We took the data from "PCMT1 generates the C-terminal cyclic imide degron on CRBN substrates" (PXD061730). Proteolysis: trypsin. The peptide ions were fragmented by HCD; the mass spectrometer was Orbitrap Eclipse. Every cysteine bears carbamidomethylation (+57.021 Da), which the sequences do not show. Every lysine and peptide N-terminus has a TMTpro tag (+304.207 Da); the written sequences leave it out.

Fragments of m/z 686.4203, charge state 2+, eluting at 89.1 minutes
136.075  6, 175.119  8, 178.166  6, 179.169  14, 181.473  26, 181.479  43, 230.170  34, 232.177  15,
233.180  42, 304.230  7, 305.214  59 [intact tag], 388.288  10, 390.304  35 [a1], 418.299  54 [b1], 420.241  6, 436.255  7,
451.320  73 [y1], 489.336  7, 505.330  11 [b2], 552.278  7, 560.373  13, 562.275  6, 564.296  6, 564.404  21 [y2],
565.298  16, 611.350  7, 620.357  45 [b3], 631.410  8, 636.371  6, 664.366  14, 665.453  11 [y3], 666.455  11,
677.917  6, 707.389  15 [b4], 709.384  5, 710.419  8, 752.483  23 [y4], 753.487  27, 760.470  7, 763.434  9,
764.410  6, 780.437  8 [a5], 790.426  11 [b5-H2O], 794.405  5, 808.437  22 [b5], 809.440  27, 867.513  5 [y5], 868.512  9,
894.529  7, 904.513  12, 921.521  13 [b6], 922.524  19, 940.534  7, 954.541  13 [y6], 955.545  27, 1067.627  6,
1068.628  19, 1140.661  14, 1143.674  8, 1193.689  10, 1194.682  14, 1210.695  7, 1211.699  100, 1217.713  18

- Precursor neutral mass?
  1370.826 Da. Working: subtract the proton mass 1.00728 from the m/z, then multiply by 2.

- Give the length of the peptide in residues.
  A total of 7 residues.

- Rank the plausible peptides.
  LSDSTLK (95%)

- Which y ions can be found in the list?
  y1, y2, y3, y4, y5 and y6.